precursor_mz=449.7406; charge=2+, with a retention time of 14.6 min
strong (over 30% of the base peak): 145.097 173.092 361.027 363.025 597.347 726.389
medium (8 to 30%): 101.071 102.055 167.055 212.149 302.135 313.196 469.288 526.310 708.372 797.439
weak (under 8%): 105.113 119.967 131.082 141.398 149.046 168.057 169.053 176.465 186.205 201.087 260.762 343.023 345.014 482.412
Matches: {"TAEAGGVTGK(+8.01)": "near certain"}
Modifications: a heavy SILAC label on K10 | Elemental formula: C30[13C]6H63N9[15N]2O15 | Calculated mass: 897.4647 Da | Precursor mass error: +2.2 ppm | Matched intensity: 60% | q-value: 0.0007 | Protein match: Poly [ADP-ribose] polymerase 1 (PARP1, P09874) | Organism: Homo sapiens | Measured neutral mass: 897.467 Da | Order not shown by the fragments: T1-A2, G6-V7, G9-K10
Identified fragments: imm(E) at 102.055, a2 at 145.097, b2 at 173.092, internal AE at 201.087, y2 at 212.149, b3 at 302.135, y3 at 313.196, y5 at 469.288, y6 at 526.310, y7 at 597.347, y8-H2O at 708.372, y8 at 726.389

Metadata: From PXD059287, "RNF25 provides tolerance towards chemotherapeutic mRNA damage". The sample was prepared from Homo sapiens. The study asks how cells tolerate RNA damage caused by the chemotherapeutic nucleoside analogue azacytidine, and identifies RNF25 as a resistance factor and GCN1/GCN2 as mediators of the integrated stress response. Triple-SILAC-labelled HAP1 cells of different genotypes (control AAVS, RNF25, GCN1 or GCN2 knockout) were treated with cytidine or azacytidine for 4 hours. Labels were pooled, and ubiquitylome (diGly) and phosphoproteome enrichments were analysed. Sample details: strain: HAP1; material: cells; dose: 5 µM; time: 4 hours; extract: diGly (ubiquitin remnant) peptide enrichment. Protease for the digest: trypsin. Mass spectrometer: Q Exactive Plus. Fragmentation method: HCD.